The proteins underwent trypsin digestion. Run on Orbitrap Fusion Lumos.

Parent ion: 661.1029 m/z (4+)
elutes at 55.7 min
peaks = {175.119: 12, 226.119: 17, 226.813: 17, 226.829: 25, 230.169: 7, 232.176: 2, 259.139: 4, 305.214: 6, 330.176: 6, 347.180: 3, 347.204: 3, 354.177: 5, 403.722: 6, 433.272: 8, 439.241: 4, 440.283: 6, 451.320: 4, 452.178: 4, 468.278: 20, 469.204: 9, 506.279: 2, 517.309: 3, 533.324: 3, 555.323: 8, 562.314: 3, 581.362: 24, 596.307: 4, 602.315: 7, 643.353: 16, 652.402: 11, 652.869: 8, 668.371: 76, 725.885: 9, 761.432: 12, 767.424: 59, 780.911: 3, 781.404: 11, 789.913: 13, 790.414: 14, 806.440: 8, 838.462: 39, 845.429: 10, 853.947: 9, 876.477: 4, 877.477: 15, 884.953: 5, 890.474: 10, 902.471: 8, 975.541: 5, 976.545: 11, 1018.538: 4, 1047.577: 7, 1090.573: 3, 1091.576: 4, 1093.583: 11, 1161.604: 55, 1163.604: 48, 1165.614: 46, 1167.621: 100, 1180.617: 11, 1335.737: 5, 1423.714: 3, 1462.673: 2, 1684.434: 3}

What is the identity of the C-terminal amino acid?
That is arginine (R).

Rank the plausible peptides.
[TMTpro]-YLADAPQQDPEGNK[TMTpro]TMVR
Assignment confidence: confident, 99%
Lower-ranked matches: none

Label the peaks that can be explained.
  175.119 y1
  305.214 cleaved tag
  354.177 internal PQQ
  440.283 a1
  468.278 b1
  469.204 internal PQQD
  506.279 y4
  555.323 y7++
  581.362 b2
  652.402 b3
  668.371 y9++
  725.885 y10++
  767.424 b4
  780.911 y11-H2O++
  781.404 y11-NH3++
  789.913 y11++
  790.414 y11++ iso1
  838.462 b5
  845.429 y12-NH3++
  853.947 y12++
  902.471 y13++
  1335.737 y9
Likely interfering peptide: [TMTpro]-QEMLAVATR [z=2] - y3 347.204, y5 517.309, b2 562.314, y7 761.432, b4 806.440, b5 877.477, y8 890.474, b6 976.545, b7 1047.577